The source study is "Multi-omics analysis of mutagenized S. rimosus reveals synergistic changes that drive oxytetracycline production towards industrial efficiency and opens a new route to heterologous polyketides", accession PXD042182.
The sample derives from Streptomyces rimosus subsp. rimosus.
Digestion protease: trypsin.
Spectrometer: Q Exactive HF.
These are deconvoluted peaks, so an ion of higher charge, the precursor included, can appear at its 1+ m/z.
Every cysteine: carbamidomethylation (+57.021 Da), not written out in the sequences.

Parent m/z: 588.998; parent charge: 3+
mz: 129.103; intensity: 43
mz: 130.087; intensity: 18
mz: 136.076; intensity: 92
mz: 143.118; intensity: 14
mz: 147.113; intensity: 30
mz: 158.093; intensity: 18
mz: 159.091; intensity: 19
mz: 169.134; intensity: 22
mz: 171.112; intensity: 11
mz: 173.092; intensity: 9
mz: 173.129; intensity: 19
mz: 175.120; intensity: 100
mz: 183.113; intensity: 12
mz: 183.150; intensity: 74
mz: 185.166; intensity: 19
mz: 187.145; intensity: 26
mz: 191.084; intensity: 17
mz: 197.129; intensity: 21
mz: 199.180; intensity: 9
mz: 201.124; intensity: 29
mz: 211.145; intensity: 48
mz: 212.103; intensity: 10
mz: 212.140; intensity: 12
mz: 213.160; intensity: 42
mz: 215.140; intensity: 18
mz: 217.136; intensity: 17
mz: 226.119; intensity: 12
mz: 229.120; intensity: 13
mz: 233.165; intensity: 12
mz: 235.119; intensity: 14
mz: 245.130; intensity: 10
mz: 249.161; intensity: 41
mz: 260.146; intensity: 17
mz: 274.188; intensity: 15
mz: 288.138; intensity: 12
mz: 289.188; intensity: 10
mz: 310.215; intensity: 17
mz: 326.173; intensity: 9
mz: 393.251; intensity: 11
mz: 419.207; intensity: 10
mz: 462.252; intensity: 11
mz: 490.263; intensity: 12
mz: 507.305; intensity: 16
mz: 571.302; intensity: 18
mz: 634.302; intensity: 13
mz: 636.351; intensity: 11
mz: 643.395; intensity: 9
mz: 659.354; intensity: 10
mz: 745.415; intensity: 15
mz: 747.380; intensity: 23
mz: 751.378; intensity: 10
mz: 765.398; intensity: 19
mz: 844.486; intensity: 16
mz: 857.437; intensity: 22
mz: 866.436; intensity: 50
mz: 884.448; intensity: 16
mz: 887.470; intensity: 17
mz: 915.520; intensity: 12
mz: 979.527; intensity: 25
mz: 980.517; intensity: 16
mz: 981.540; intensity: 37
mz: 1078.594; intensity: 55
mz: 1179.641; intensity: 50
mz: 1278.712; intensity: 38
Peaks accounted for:
175.120  y1+
507.305  y4+
636.351  y5+
765.398  y6+
866.436  y7+
979.527  y8+
490.263  y8++
1078.594  y9+
1179.641  y10+
1278.712  y11+
158.093  y1-NH3+
747.380  y6-H2O+
249.161  a2+
310.215  internal-PIV
136.076  imm. Y
Hits:
1. IYPIVTVITEEGFKR	90%
Elemental formula: C83H133N19O23 | Share of listed intensity explained: 39% | Organism: Streptomyces rimosus | Precursor neutral mass: 1763.972 Da